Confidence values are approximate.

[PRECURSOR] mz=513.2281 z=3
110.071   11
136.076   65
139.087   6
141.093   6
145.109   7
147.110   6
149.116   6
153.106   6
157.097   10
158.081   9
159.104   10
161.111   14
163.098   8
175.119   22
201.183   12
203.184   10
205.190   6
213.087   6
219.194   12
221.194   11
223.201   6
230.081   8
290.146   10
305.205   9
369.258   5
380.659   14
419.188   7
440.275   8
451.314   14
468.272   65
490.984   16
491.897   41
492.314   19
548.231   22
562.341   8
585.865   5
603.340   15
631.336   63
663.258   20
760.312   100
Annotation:
- 136.076: immonium Y
- 175.119: y(1)
- 213.087: PD internal
- 290.146: y(2)
- 380.659: y(6)++
- 419.188: y(3)
- 468.272: b(1)
- 491.897: prec-CH4SO+++
- 548.231: y(4)
- 603.340: a(2)
- 631.336: b(2)
- 663.258: y(5)
- 760.312: y(6)
Candidate sequences:
1) [iTRAQ8plex]-YYM[Oxidation]PDEEDR: high, 99%
Theoretical neutral mass: 1536.6709 Da
Error: -5.5 ppm
Bonds covered: 8 of 8
Residues the ladder does not order: none

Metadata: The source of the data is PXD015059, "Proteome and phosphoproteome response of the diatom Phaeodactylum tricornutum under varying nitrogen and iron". Source species: Phaeodactylum tricornutum. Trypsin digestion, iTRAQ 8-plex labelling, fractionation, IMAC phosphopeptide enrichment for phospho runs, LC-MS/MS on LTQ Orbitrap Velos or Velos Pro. Recorded for this sample: material: cells; fraction: fraction 1. Source instrument: LTQ Orbitrap Velos.